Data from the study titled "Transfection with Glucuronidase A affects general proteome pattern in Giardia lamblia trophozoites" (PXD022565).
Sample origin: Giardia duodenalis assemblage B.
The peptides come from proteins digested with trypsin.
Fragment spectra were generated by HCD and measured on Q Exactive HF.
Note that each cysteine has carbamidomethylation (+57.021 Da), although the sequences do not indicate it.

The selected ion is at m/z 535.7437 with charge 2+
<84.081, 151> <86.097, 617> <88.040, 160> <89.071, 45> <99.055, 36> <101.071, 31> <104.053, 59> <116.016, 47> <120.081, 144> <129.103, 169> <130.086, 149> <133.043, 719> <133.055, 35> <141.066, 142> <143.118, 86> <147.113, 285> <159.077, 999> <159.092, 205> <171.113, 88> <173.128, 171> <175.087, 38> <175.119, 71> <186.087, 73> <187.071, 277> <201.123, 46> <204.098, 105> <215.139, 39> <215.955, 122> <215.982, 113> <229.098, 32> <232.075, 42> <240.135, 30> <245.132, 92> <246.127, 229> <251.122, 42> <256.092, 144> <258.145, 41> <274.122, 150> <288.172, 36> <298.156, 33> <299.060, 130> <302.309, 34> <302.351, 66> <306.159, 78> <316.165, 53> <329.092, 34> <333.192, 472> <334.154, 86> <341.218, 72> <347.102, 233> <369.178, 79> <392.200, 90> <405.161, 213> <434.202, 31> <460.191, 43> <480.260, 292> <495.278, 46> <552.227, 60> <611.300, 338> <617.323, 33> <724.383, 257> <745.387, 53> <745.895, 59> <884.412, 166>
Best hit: DACLMFWK, probability 99%
Modified residues: only the fixed ones
Calculated monoisotopic mass: 1069.4725 Da
Species: Giardia duodenalis
Neutral mass: 1069.473 Da
What each peak is:
147.113: y1
333.192: y2
480.260: y3
611.300: y4
724.383: y5
884.412: y6
187.071: b2
347.102: b3
460.191: b4
129.103: y1-H2O
130.086: y1-NH3
316.165: y2-NH3
434.202: y6-NH3²⁺
329.092: b3-H2O
88.040: a1
159.077: a2
232.075: internal AC
245.132: internal LM
246.127: internal CL-CO
274.122: internal CL
306.159: internal FW-CO
334.154: internal FW
392.200: internal LMF
405.161: internal CLM
552.227: internal CLMF
84.081: immonium K-NH3
86.097: immonium L/I
104.053: immonium M
120.081: immonium F
133.043: immonium C(cam)
159.092: immonium W